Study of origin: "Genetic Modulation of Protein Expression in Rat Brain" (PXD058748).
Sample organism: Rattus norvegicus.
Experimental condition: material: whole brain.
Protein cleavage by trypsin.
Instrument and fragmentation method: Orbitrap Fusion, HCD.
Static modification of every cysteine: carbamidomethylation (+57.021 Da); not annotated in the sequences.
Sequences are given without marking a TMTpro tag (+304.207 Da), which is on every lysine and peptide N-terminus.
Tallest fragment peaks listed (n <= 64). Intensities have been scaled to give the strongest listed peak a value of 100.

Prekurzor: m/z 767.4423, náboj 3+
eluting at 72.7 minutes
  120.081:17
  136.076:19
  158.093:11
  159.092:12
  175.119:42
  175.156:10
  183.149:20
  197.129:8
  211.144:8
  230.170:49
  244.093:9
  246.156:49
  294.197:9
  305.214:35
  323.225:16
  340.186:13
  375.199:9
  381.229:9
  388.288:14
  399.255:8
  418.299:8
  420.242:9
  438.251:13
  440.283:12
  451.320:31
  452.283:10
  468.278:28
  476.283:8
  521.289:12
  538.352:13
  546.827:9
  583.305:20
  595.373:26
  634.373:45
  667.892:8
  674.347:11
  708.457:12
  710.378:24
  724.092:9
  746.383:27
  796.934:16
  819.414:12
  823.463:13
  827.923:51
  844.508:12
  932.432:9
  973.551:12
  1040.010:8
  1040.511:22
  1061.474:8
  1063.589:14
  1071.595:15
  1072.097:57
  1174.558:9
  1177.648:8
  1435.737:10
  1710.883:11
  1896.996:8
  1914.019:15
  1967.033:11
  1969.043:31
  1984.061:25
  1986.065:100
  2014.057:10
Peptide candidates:
1. YNQILRIEEELGSK 99%
Formula: C90[13C]14H172N22[15N]4O31
Calculated monoisotopic mass: 2299.3033 Da
Bonds covered: 9 of 13
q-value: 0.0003
Observed mass: 2299.305 Da
Residues the ladder does not order: N2-Q3, L5-R6, I7-E8
Fragment ions:
- 136.08: Y immonium
- 305.21: intact tag
- 440.28: a1
- 451.32: y1
- 468.28: b1
- 538.35: y2
- 546.83: b6(2+)
- 595.37: y3
- 667.89: b8(2+)
- 708.46: y4
- 710.38: b3
- 796.93: b10(2+)
- 823.46: b4